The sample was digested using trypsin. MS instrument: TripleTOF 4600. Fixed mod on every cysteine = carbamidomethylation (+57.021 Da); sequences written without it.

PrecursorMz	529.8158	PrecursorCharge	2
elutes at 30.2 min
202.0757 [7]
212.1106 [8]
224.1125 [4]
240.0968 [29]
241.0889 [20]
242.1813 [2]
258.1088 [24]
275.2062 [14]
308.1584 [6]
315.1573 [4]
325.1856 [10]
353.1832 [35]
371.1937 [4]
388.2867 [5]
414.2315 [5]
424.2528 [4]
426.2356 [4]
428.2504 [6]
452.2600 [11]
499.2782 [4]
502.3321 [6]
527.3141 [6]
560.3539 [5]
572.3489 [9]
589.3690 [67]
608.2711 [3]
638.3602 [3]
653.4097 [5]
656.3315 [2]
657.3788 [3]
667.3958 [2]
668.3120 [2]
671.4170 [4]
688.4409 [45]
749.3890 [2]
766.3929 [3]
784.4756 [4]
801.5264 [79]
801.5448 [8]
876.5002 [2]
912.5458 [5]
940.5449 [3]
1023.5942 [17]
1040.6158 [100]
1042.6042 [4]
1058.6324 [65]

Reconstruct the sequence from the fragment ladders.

Precursor at m/z 529.8158 and 2+, hence neutral mass 1057.617 Da.

y series, read from the C-terminus, beginning at water plus a proton (19.018):
y2 275.2062: +256.1884 = tentatively K + K
y3 388.2867: +113.0805 = L/I
y4 502.3321: +114.0454 = N
y5 589.3690: +87.0369 = S
y6 688.4409: +99.0719 = V
y7 801.5264: +113.0855 = L/I
Mass difference, last y ion to MH+: 257.10 = a gap that fits A + W, or C(+57.02) + P, or E + Q (order open)

b-ion series, N-terminus onward, starting at 1.007 (a proton):
b2 258.1088: +257.1015 = a gap that fits A + W, or C(+57.02) + P, or E + Q (order open)
b3 371.1937: +113.0849 = L/I

Combined: <257.1015>LVSNL<256.1884>. These steps give only the mass of each gap. I and L are not distinguished.

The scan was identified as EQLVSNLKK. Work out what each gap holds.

EQ accounts for the 257.1015 gap (calc. 257.101).
KK accounts for the 256.1884 gap (calc. 256.190).
Peptide mass: 1057.613 Da (calculated).

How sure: secure, 99%
Ion assignments:
y2 +KK 275.2062
y3 +L 388.2867
y4 +N 502.3321
y5 +S 589.3690
y6 +V 688.4409
y7 +L 801.5264
b2 +EQ 258.1088
b3 +L 371.1937
y5-NH3 572.3489
y6-NH3 671.4170
y8-NH3 912.5458
b2-H2O 240.0968
b3-H2O 353.1832
internal QLVS 428.2504